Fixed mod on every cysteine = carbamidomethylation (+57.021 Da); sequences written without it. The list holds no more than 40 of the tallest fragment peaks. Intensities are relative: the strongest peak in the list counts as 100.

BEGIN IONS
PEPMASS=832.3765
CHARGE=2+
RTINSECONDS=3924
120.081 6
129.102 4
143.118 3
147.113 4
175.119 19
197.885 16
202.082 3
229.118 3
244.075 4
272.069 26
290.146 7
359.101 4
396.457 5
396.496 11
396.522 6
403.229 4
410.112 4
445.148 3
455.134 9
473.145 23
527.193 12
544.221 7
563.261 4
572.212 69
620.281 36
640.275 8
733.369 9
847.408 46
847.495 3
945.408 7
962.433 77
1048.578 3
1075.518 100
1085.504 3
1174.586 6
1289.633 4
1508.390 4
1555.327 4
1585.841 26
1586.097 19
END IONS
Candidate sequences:
* QCSNVIDNLGCIDR - very strong, 99%
Mods: only the fixed ones
Molecular formula: C65H110N22O25S2
Calculated mass: 1662.7454 Da
Precursor error: -4.2 ppm
Share of listed intensity explained: 72%
Protein: Protein sleepless (G4LZC5)
Organism: Schistosoma mansoni
Precursor neutral mass: 1662.738 Da
Identified fragments:
175.119 y1+
202.082 int SN
229.118 int ID
272.069 b2-NH3+
290.146 y2+
359.101 b3-NH3+
403.229 y3+
473.145 b4-NH3+
563.261 y4+
572.212 b5-NH3+
620.281 y5+
733.369 y6+
847.408 y7+
945.408 y8-NH3+
962.433 y8+
1075.518 y9+
1174.586 y10+

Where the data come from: The sample comes from Schistosoma mansoni. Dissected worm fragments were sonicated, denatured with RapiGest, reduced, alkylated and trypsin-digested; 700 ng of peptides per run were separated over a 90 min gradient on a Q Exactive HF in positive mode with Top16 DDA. Experimental condition: material: esophageal fragment of adult worm; time: adult, 45 days after mouse infection. Proteins were proteolysed with trypsin. Measurements were performed with Q Exactive HF as the instrument.